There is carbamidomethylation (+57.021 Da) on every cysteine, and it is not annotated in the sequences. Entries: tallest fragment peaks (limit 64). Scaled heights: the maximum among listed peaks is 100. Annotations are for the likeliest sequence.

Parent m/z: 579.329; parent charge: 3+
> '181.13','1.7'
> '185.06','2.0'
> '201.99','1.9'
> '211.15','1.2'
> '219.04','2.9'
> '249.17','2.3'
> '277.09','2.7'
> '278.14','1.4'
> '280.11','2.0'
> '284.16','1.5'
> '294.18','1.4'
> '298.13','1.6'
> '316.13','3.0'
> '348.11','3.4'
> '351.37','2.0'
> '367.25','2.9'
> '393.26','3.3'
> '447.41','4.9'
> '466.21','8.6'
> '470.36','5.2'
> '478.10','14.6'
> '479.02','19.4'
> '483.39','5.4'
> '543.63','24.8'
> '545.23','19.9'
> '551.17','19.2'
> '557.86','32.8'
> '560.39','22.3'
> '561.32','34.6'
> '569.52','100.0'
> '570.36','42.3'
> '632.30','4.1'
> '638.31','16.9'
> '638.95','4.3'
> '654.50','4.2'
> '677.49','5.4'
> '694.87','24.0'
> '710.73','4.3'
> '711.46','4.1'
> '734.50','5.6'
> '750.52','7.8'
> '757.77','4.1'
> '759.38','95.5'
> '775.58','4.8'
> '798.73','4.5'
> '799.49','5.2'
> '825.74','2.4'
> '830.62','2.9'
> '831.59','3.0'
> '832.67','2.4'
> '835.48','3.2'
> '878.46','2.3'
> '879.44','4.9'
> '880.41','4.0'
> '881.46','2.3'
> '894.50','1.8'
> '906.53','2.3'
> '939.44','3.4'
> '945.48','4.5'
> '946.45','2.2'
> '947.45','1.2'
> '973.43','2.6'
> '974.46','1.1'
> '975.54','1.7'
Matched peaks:
835.48,y7
906.53,y8
694.87,y12 2+
759.38,y13 2+
219.04,b2
348.11,b3
638.31,b11 2+ or y11 2+
Matches:
1) AM(ox)EIIQQAFINVAK(+8)K(+8) - 50%
Measured neutral mass: 1734.965 Da

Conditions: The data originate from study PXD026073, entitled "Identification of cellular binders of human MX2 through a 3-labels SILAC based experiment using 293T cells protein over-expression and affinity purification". Sample organism: Homo sapiens. Recorded for this sample: strain: 293T; material: cell lysate; extract: streptavidin affinity purification. Proteins were cut into peptides with trypsin. Note that the instrument was LTQ Orbitrap Velos. Fragments were measured at unit resolution, so match them within 0.5 m/z.